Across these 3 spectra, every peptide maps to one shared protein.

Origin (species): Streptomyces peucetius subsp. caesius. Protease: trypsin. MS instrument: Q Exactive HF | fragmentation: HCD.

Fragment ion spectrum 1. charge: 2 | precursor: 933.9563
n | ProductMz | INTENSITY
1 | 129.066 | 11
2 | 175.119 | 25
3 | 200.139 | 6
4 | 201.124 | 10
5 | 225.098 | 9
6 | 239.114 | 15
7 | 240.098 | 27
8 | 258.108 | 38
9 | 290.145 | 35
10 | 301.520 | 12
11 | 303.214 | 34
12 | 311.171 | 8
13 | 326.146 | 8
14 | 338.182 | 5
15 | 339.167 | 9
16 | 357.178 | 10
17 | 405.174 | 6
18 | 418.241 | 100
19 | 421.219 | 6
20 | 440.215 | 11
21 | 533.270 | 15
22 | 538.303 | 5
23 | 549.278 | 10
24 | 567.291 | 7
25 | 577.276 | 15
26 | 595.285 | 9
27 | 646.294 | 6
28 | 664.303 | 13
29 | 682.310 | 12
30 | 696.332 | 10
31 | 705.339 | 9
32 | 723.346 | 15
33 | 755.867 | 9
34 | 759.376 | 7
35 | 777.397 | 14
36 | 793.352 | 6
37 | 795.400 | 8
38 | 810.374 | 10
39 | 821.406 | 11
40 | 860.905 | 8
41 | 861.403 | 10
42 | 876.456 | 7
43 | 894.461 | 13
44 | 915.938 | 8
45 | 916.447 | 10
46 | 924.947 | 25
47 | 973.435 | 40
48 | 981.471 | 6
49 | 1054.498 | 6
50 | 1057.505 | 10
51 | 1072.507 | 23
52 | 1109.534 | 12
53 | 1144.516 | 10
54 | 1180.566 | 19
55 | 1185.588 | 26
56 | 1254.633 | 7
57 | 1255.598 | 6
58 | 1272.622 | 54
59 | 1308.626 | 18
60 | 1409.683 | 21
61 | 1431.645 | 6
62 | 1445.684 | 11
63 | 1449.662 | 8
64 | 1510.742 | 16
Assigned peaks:
mz,ion
303.214,y2 +RK
418.241,y3 +D
533.270,y4 +N(deam)
696.332,y5 +Y
810.374,y6 +N
973.435,y7 +Y
1072.507,y8 +V
1185.588,y9 +L
1272.622,y10 +S
1409.683,y11 +H
705.339,y11++
1510.742,y12 +T
755.867,y12++
258.108,b2 +EQ
357.178,b3 +V
595.285,b5 +TH
682.310,b6 +S
795.400,b7 +L
894.461,b8 +V
1449.662,b12
860.905,b14++ +DR
793.352,y6-NH3
1054.498,y8-H2O
1255.598,y10-NH3
240.098,b2-H2O
339.167,b3-H2O
440.215,b4-H2O
577.276,b5-H2O
664.303,b6-H2O
777.397,b7-H2O
876.456,b8-H2O
1431.645,b12-H2O
567.291,a5
924.947,precursor-H2O++
201.124,internal-VT
225.098,internal-HS
239.114,internal-TH
326.146,internal-THS
338.182,internal-VTH
861.403,b14++ isotope
Proposed peptide: EQVTHSLVYNYN(deam)DRK
Confidence in the match: confident

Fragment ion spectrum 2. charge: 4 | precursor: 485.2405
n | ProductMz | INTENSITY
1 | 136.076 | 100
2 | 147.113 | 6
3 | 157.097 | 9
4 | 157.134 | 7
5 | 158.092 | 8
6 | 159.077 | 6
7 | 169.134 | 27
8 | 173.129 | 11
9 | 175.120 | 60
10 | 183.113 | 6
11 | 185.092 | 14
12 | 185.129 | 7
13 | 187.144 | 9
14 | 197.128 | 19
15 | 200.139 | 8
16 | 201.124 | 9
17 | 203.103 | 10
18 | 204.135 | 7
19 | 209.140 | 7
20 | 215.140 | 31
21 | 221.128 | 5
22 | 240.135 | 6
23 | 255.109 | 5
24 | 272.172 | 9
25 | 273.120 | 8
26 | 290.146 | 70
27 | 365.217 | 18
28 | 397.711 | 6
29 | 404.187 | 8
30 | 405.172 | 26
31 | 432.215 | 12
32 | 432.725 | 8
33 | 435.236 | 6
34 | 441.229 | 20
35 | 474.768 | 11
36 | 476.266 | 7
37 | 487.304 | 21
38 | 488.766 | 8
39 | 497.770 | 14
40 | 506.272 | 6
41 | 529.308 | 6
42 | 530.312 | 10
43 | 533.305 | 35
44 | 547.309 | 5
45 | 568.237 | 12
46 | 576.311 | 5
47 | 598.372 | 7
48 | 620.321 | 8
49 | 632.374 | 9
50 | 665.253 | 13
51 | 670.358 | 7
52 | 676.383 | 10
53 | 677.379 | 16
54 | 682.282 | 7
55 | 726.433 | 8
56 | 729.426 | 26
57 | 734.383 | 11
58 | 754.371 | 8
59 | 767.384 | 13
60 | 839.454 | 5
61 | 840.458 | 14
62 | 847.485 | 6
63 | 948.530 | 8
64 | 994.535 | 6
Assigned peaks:
mz,ion
175.120,y1 +R
290.146,y2 +D
405.172,y3 +N(deam)
568.237,y4 +Y
682.282,y5 +N
200.139,b2 +AK
397.711,b7++
441.229,b8++ +S
994.535,b9 +L
497.770,b9++
547.309,b10++ +V
767.384,b13++ +YNY
158.092,y1-NH3
273.120,y2-NH3
665.253,y5-NH3
183.113,b2-NH3
432.215,b8-H2O++
488.766,b9-H2O++
620.321,b11-NH3++
173.129,internal-VT-CO
201.124,internal-VT
136.076,immonium Y
Proposed peptide: AKEQVTHSLVYNYN(deam)DR
Confidence in the match: confident

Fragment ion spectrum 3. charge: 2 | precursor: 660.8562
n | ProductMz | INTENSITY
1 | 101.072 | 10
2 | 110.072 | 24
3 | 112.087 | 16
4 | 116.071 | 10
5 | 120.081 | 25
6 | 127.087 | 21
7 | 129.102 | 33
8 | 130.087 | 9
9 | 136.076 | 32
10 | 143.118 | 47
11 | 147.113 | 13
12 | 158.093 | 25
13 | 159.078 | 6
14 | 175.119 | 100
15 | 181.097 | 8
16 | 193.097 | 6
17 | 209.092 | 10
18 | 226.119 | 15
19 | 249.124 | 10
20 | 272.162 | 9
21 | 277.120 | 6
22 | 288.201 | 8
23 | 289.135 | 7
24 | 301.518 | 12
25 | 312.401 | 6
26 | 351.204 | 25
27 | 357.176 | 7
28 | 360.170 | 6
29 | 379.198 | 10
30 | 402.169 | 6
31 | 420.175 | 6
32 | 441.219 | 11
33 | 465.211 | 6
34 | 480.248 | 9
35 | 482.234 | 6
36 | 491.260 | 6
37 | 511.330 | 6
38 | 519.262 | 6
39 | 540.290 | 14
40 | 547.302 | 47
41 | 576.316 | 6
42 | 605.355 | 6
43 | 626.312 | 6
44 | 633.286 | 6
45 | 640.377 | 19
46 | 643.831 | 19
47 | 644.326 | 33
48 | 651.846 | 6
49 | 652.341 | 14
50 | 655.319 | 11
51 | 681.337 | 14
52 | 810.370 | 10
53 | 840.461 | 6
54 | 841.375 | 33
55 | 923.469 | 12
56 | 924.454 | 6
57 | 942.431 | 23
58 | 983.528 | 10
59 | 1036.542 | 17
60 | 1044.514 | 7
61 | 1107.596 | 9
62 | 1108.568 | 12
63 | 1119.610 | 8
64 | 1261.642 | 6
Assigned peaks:
mz,ion
175.119,y1 +R
482.234,y4 +SGY
681.337,y6 +QA
810.370,y7 +E
923.469,y8 +L
1036.542,y9 +I
1107.596,y10 +A
511.330,b4
640.377,b5 +E
983.528,b9
158.093,y1-NH3
465.211,y4-NH3
651.846,precursor-H2O++
652.341,precursor-NH3++
101.072,immonium Q
112.087,immonium R-NH3
136.076,immonium Y
Proposed peptide: (cam)-RAILEQASGYR
Confidence in the match: fairly confident

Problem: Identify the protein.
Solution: Large ribosomal subunit protein bL20 (rplT, A0ABY6I2H7).

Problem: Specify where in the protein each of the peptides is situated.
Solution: RAILEQASGYR (15-25), AKEQVTHSLVYNYNDR (35-50), EQVTHSLVYNYNDRK (37-51).

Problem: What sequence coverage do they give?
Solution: 22%, that is 28 of 127 residues.